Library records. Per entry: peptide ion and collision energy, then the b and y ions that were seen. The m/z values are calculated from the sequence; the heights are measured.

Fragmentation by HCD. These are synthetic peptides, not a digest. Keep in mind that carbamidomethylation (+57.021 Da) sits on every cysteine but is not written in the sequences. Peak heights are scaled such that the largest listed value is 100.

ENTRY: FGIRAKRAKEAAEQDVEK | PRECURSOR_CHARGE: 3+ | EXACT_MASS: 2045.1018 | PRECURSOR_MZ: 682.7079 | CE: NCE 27
1. 147.1128[41] y1
2. 276.1554[31] y2
3. 375.2238[31] y3
4. 415.2614[5] b7^2
5. 474.2823[3] b4
6. 490.2508[6] y4
7. 514.8275[5] b9^2
8. 579.3488[7] b10^2
9. 614.8673[3] b11^2
10. 618.3093[4] y5
11. 650.3859[3] b12^2
12. 714.9072[19] b13^2
13. 778.9364[13] b14^2
14. 786.9207[4] y14^2
15. 836.4499[100] b15^2
16. 885.9841[46] b16^2
17. 950.5054[68] b17^2

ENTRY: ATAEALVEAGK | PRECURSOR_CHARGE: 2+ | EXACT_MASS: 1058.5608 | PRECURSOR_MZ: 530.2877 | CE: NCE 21
1. 147.1128[11] y1
2. 173.0921[99] b2
3. 204.1343[13] y2
4. 244.1292[5] b3
5. 275.1714[15] y3
6. 373.1718[30] b4
7. 404.2140[30] y4
8. 494.7691[28] y10^2
9. 503.2824[47] y5
10. 557.2930[19] b6
11. 616.3665[51] y6
12. 656.3614[13] b7
13. 687.4036[69] y7
14. 785.4039[7] b8
15. 816.4462[51] y8
16. 856.4411[8] b9
17. 887.4833[100] y9
18. 913.4625[5] b10

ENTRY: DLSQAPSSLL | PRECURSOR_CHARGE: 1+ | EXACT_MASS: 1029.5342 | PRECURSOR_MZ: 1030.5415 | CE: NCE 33
1. 132.1019[1] y1
2. 229.1183[28] b2
3. 245.1860[6] y2
4. 316.1503[8] b3
5. 332.2180[6] y3
6. 419.2500[4] y4
7. 444.2089[10] b4
8. 515.2460[35] b5
9. 516.3028[100] y5
10. 587.3399[15] y6
11. 612.2988[1] b6
12. 699.3308[1] b7
13. 786.3629[2] b8
14. 802.4305[1] y8
15. 899.4469[1] b9

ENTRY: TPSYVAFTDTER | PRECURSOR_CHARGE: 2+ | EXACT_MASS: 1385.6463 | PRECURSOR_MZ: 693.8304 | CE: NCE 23
1. 175.1190[8] y1
2. 199.1077[43] b2
3. 286.1397[20] b3
4. 304.1616[3] y2
5. 384.6798[1] y6^2
6. 405.2092[18] y3
7. 449.2031[42] b4
8. 469.7325[4] y8^2
9. 548.2715[57] b5
10. 551.2642[4] y9^2
11. 594.7802[8] y10^2
12. 619.3086[24] b6
13. 621.2839[34] y5
14. 643.3066[70] y11^2
15. 766.3770[6] b7
16. 768.3522[54] y6
17. 839.3893[100] y7
18. 867.4247[2] b8
19. 938.4578[53] y8
20. 982.4517[3] b9
21. 1083.4993[1] b10
22. 1101.5211[16] y9
23. 1188.5531[27] y10
24. 1212.5419[1] b11
25. 1285.6060[1] y11

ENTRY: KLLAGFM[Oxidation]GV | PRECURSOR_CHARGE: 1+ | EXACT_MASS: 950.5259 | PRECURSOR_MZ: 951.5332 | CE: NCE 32
1. 175.1077[3] y2
2. 242.1863[9] b2
3. 322.1431[56] y3
4. 355.2704[22] b3
5. 426.3075[77] b4
6. 469.2115[15] y4
7. 483.3289[40] b5
8. 526.2330[13] y5
9. 597.2701[32] y6
10. 630.3973[100] b6
11. 710.3542[30] y7
12. 777.4327[25] b7
13. 823.4382[9] y8
14. 834.4542[9] b8

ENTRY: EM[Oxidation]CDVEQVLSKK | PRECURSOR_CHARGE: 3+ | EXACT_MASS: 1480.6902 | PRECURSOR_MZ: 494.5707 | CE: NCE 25
1. 147.1128[3] y1
2. 238.1656[2] y4^2
3. 275.2078[1] y2
4. 277.0853[2] b2
5. 287.6998[3] y5^2
6. 351.7291[6] y6^2
7. 362.2398[9] y3
8. 416.2504[8] y7^2
9. 465.7846[9] y8^2
10. 475.3239[21] y4
11. 523.2980[21] y9^2
12. 552.1429[3] b4
13. 574.3923[12] y5
14. 603.3134[100] y10^2
15. 651.2113[7] b5
16. 676.8311[3] y11^2
17. 702.4509[8] y6
18. 780.2538[4] b6
19. 831.4935[3] y7
20. 908.3124[4] b7
21. 930.5618[1] y8
22. 1007.3809[1] b8

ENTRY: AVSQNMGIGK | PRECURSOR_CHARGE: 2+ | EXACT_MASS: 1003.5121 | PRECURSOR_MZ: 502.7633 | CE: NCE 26
1. 147.1128[4] y1
2. 171.1128[26] b2
3. 204.1343[11] y2
4. 258.1448[3] b3
5. 317.2183[2] y3
6. 374.1945[1] y7^2
7. 374.2398[7] y4
8. 386.2034[1] b4
9. 417.7105[20] y8^2
10. 467.2448[4] y9^2
11. 500.2463[1] b5
12. 505.2803[5] y5
13. 619.3232[20] y6
14. 631.2868[3] b6
15. 688.3083[1] b7
16. 747.3818[8] y7
17. 801.3923[1] b8
18. 834.4138[100] y8
19. 933.4822[1] y9

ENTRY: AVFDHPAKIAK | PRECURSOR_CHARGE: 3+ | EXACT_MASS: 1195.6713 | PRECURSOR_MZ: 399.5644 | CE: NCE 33
1. 147.1128[30] y1
2. 171.1128[20] b2
3. 218.1499[29] y2
4. 314.2130[7] y6^2
5. 331.2340[17] y3
6. 382.7425[32] y7^2
7. 440.2560[7] y8^2
8. 459.3289[12] y4
9. 513.7902[16] y9^2
10. 530.3661[12] y5
11. 563.3244[3] y10^2
12. 627.4188[100] y6
13. 764.4777[7] y7
14. 879.5047[4] y8

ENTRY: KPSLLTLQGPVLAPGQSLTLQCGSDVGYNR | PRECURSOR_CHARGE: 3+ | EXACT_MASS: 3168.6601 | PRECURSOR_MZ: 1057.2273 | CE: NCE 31
1. 175.1190[15] y1
2. 226.1550[14] b2
3. 289.1619[21] y2
4. 426.2711[4] b4
5. 452.2252[11] y3
6. 469.7871[3] b9^2
7. 509.2467[66] y4
8. 518.3135[6] b10^2
9. 539.3552[13] b5
10. 567.8477[4] b11^2
11. 608.3151[70] y5
12. 640.4028[11] b6
13. 659.9083[3] b13^2
14. 723.3420[14] y6
15. 753.4869[27] b7
16. 844.4907[3] b17^2
17. 867.3955[55] y8
18. 881.5455[34] b8
19. 926.4363[40] y17^2
20. 938.5670[29] b9
21. 961.9549[6] y18^2
22. 1027.4261[80] y9
23. 1134.6881[31] b11
24. 1155.4847[59] y10
25. 1247.7722[32] b12
26. 1268.5688[44] y11
27. 1318.8093[100] b13
28. 1369.6165[53] y12
29. 1482.7006[14] y13
30. 1569.7325[17] y14
31. 1754.8126[5] y16
32. 1851.8654[30] y17

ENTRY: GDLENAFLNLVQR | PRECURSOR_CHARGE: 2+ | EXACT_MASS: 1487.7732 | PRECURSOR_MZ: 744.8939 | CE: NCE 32
1. 175.1190[36] y1
2. 286.1397[18] b3
3. 303.1775[20] y2
4. 402.2459[22] y3
5. 415.1823[6] b4
6. 515.3300[17] y4
7. 529.2253[4] b5
8. 600.2624[10] b6
9. 629.3729[45] y5
10. 742.4570[66] y6
11. 889.5254[100] y7
12. 960.5625[52] y8
13. 1074.6055[65] y9
14. 1186.6102[15] b11
15. 1203.6481[16] y10

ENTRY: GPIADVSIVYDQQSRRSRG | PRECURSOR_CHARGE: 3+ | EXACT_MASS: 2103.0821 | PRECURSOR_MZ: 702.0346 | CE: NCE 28
1. 155.0815[45] b2
2. 268.1656[19] b3
3. 339.2027[7] b4
4. 454.2296[6] b5
5. 487.7656[21] y8^2
6. 676.3449[7] y11^2
7. 732.8870[7] y12^2
8. 776.4030[39] y13^2
9. 825.9371[37] y14^2
10. 883.4506[56] y15^2
11. 918.9692[100] y16^2
12. 975.5112[27] y17^2

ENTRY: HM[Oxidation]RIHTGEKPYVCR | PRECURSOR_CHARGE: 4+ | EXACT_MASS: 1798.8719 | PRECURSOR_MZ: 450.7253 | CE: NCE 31
1. 175.1190[23] y1
2. 221.1050[8] b3^2
3. 285.1016[2] b2
4. 335.1496[32] y2
5. 346.1765[9] b5^2
6. 347.6707[100] y5^2
7. 401.8732[11] b10^3
8. 411.7182[5] y6^2
9. 416.2047[8] y10^3
10. 425.2111[4] b7^2
11. 434.2180[87] y3
12. 456.2277[5] b11^3
13. 489.2505[6] b12^3
14. 489.7323[25] b8^2
15. 504.7502[7] y8^2
16. 505.9331[3] y12^3
17. 553.7798[25] b9^2
18. 554.2867[25] b4
19. 554.9449[13] y13^3
20. 555.2740[30] y9^2
21. 597.2814[85] y4
22. 602.3062[7] b10^2
23. 691.3457[3] b5
24. 694.3341[81] y5